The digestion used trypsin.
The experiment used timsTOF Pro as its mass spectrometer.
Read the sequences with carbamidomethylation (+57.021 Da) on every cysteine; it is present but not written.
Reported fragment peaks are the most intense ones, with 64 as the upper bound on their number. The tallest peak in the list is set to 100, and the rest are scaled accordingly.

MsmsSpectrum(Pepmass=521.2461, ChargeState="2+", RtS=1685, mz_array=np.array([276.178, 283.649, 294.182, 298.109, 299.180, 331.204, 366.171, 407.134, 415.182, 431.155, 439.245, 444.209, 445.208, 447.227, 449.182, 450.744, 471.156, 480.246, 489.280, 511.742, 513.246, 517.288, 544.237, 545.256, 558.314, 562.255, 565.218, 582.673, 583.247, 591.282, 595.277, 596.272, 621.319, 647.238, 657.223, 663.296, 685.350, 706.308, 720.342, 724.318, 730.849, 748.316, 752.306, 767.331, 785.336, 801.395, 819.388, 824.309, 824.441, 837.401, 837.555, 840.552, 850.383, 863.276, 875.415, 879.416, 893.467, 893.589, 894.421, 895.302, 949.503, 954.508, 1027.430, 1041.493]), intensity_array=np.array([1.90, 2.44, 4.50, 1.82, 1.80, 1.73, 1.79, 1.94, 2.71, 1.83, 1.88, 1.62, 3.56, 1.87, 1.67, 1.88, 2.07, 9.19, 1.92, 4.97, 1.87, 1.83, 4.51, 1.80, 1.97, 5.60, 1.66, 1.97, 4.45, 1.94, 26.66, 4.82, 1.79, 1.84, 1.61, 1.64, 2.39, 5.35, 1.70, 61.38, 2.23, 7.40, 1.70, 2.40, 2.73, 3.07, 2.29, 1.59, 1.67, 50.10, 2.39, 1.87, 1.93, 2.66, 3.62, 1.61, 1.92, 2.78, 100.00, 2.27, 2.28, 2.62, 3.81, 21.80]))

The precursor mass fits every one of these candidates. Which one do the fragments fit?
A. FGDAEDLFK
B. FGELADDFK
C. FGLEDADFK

Best fit: C

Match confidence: very strong
Explained peaks:
| m/z | ion |
|---|---|
| 294.182 | y2 +FK |
| 480.246 | y4 +AD |
| 595.277 | y5 +D |
| 724.318 | y6 +E |
| 837.401 | y7 +L |
| 894.421 | y8 +G |
| 447.227 | b4 |
| 562.255 | b5 +D |
| 748.316 | b7 +AD |
| 706.308 | y6-H2O |
| 819.388 | y7-H2O |
| 544.237 | b5-H2O |
| 1041.493 | prec |
| 415.182 | internal-GLED |